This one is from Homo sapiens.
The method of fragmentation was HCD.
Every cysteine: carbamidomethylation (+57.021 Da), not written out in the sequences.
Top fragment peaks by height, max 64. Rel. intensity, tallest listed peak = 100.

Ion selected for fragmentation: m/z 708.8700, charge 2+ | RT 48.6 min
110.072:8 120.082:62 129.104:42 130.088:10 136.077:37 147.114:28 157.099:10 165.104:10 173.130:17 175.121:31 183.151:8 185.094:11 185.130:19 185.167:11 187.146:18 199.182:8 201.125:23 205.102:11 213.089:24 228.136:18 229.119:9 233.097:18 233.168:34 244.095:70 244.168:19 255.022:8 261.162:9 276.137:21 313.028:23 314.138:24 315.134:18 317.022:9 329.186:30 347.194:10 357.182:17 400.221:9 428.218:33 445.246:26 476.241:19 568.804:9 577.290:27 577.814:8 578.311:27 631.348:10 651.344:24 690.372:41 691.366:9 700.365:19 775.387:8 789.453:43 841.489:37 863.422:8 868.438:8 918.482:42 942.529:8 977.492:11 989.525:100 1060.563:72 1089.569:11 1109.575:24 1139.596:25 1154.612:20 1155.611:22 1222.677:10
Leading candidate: AGDLAAEVITEAEK - almost certain
PTMs: none; Calculated mass: 1415.7144 Da; Intensity explained: 43%; Bond coverage: 10 of 13; Protein: A-kinase anchor protein 11 (AKAP11, Q9UKA4); Residues: 1260-1273; Neutral mass: 1415.725 Da; Residues whose order the peaks leave open: A1-D3, A12-E13
Fragment ions: {"y1-H2O": 129.104, "y1-NH3": 130.088, "y1": 147.114, "b3": 244.095, "y3-H2O": 329.186, "y3": 347.194, "b4": 357.182, "a5": 400.221, "b5": 428.218, "y4": 476.241, "y5": 577.290, "y6": 690.372, "parent-NH3^2+": 700.365, "y7": 789.453, "y8": 918.482, "y9": 989.525, "y10": 1060.563}